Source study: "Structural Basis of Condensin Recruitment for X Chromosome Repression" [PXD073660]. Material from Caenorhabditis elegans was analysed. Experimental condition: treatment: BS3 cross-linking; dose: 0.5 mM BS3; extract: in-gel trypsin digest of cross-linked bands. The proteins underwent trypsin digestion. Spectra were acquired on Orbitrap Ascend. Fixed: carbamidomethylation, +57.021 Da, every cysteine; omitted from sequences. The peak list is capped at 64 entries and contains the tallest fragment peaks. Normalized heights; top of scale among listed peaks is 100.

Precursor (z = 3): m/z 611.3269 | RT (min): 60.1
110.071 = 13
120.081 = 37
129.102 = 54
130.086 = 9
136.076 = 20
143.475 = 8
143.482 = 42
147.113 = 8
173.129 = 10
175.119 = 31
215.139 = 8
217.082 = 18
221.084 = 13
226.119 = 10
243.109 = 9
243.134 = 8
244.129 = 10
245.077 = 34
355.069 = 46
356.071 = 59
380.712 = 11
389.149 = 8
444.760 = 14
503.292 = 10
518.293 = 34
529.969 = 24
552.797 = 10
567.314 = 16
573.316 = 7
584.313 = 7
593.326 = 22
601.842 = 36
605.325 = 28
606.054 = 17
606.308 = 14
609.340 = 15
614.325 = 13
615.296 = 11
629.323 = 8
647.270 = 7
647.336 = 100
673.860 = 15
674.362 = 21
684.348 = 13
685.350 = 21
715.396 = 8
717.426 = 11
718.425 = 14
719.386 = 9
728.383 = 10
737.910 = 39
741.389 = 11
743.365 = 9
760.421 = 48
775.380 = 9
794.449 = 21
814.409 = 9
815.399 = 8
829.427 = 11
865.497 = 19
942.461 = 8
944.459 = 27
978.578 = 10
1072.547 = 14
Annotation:
175.119 → y1
518.293 → y4
647.336 → y5
760.421 → y6
380.712 → y6 2+
444.760 → y7 2+
552.797 → y9 2+
609.340 → y10 2+
673.860 → y11 2+
737.910 → y12 2+
794.449 → y13 2+
529.969 → y13 3+
245.077 → b2
615.296 → b5
728.383 → b6
829.427 → b7
944.459 → b8
1072.547 → b9
593.326 → b10 2+
629.323 → y5-H2O
584.313 → b10-H2O 2+
217.082 → a2
605.325 → parent-H2O 3+
215.139 → int. LT
243.134 → int. EI
244.129 → int. DK
674.362 → y11 2+ 13C
Peptide: DEIKELTDKIETLER
Certainty: confident
PTMs: none
Molecular formula: C78H134N20O30
Precursor error: +0.8 ppm
Bond coverage: 11 of 14
Source protein: Mitotic chromosome and X-chromosome-associated protein mix-1 (mix-1, Q09591)
Residues: 982-996